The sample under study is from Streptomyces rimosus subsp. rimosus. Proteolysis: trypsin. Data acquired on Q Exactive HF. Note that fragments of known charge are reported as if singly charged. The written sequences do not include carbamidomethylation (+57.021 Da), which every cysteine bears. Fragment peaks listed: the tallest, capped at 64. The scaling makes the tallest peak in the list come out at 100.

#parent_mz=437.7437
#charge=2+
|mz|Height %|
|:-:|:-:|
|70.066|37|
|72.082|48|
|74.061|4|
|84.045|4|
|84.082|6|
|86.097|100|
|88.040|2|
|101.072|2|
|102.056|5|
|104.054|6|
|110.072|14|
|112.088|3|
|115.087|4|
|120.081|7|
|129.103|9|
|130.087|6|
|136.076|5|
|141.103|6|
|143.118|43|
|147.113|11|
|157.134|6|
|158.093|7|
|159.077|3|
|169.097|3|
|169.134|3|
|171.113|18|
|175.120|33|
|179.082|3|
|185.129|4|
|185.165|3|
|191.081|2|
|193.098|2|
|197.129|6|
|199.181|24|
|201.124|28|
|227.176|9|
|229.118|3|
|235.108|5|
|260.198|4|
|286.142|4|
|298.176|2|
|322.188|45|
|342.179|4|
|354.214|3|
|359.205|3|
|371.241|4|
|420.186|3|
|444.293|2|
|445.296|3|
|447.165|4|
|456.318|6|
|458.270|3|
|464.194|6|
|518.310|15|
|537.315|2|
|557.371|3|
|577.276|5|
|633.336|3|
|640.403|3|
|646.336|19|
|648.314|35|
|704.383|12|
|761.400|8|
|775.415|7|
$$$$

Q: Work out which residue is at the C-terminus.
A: Arginine (R).

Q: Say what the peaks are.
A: 175.120 y1 +R | 371.241 y3 +PV | 518.310 y4 +F | 633.336 y5 +D | 775.415 y7 +AA | 171.113 b2 +VA | 158.093 y1-17 | 354.214 y3-17 | 143.118 a2 | 70.066 P immonium | 72.082 V immonium | 88.040 D immonium | 112.088 R-17 immonium | 120.081 F immonium

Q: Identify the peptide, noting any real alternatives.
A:
1) VAADFPVR (95%)
Apparently also in the isolation window: LLAICER (2+, m/z 437.74): 227.176 b2 | 464.194 y3 | 577.276 y4 | 648.314 y5 | 761.400 y6